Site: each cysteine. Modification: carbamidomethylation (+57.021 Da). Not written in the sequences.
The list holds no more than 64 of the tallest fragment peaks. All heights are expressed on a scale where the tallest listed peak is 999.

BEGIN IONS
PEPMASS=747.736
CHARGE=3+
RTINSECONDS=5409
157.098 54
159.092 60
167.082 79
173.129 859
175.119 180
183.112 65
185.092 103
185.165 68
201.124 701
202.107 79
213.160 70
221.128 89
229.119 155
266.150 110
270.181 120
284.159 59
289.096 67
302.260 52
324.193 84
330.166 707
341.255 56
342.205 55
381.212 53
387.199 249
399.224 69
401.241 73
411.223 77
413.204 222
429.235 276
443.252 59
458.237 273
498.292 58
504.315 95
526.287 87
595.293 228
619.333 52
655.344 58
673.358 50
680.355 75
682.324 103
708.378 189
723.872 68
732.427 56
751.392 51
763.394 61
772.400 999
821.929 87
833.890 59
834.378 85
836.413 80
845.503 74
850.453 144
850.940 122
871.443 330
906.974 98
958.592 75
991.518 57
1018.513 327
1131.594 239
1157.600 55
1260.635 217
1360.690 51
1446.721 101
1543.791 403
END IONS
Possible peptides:
1. SIEVLGVPSVELFYLHAPDR: 0.99
Mods: none
Monoisotopic mass: 2240.1841 Da
Backbone bonds with an ion: 17 of 19
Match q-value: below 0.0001
Order not shown by the fragments: S1-I2, P18-D19
Peak assignments:
y1 +R	175.119
y3 +PD	387.199
y4 +A	458.237
y5 +H	595.293
y6 +L	708.378
y7 +Y	871.443
y8 +F	1018.513
y9 +L	1131.594
y10 +E	1260.635
y11^2 +V	680.355
y12 +S	1446.721
y12^2	723.872
y13 +P	1543.791
y13^2	772.400
y14^2 +V	821.929
y15^2 +G	850.453
b2 +SI	201.124
b3 +E	330.166
b4 +V	429.235
y13-18^2	763.394
b2-18	183.112
b4-18	411.223
a2	173.129
a4	401.241
internal GV	157.098
internal PS-18	167.082
internal PS	185.092
internal VL-28	185.165
internal VL	213.160
internal EV	229.119
internal VPS-18	266.150
internal VLG	270.181
internal VPS	284.159
internal IEV-18	324.193
internal IEV	342.205
internal EVLG	399.224
internal PSVE	413.204
internal PSVEL	526.287
internal PSVELF	673.358

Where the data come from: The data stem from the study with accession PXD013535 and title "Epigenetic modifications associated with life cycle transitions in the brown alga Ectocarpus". Origin (species): Ectocarpus siliculosus. Sample conditions: strain: Ec32; material: histones from isolated nuclei; extract: acid-extracted histones, SDS-PAGE gel band, protease digest. Proteins were cut into peptides with trypsin. Tandem mass spectra were obtained on Q Exactive HF-X by means of HCD fragmentation.